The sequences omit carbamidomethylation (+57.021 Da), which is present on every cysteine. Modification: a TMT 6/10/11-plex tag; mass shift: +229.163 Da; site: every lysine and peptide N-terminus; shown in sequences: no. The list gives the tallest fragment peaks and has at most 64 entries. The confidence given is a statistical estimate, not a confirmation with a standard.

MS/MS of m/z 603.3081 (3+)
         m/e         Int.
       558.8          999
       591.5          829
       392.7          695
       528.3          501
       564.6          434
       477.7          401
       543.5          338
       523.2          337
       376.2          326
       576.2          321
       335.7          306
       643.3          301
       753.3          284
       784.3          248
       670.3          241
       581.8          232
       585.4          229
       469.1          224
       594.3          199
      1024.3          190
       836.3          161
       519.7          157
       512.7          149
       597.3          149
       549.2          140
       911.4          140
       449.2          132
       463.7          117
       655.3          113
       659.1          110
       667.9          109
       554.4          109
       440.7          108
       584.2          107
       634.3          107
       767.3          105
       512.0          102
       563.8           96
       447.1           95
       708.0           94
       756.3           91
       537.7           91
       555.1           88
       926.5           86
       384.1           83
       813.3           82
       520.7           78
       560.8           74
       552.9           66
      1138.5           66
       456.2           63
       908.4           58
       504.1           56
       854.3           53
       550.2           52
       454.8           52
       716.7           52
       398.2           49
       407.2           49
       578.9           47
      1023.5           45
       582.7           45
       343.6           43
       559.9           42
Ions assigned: 335.7 (y3^2); 376.2 (y1); 392.7 (y4^2); 398.2 (b2-H2O); 407.2 (b7-H3PO4^2); 447.1 (b7-H2O^2); 449.2 (y5^2); 456.2 (b7^2); 463.7 (b8-H3PO4^2); 477.7 (y6^2); 512.7 (b8^2); 523.2 (y2); 528.3 (y7^2); 560.8 (b9-H2O^2); 563.8 (y8^2); 584.2 (b4-H3PO4); 594.3 (b10-H3PO4^2); 597.3 (parent-H2O^3); 634.3 (b10-H2O^2); 643.3 (b10^2); 655.3 (b5-H3PO4); 667.9 (b11-H3PO4^2); 670.3 (y3); 708.0 (b11-H2O^2); 753.3 (b5); 767.3 (y4-NH3); 784.3 (y4); 836.3 (b6-H2O); 854.3 (b6); 911.4 (b7); 926.5 (b8-H3PO4); 1024.3 (b8); 1138.5 (b9)
Candidates, best first:
* SVS(+79.97)VATGLNM(+15.99)M(+15.99)K (leaning, 75%)
* S(+79.97)VSVATGLNM(+15.99)M(+15.99)K (doubtful, 25%)
Positional isomers that this scan does not fully resolve.

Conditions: Sample organism: Homo sapiens. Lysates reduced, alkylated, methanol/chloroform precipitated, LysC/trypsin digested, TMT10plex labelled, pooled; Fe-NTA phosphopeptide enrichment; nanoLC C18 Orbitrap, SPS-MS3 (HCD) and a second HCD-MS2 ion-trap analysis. Experimental condition: material: liver biopsy; clinical group: chronic hepatitis C virus infection; treatment: before and after direct-acting antiviral therapy mixed in TMT plex. MS used: Orbitrap Fusion. Fragment m/z values are accurate only to about 0.5.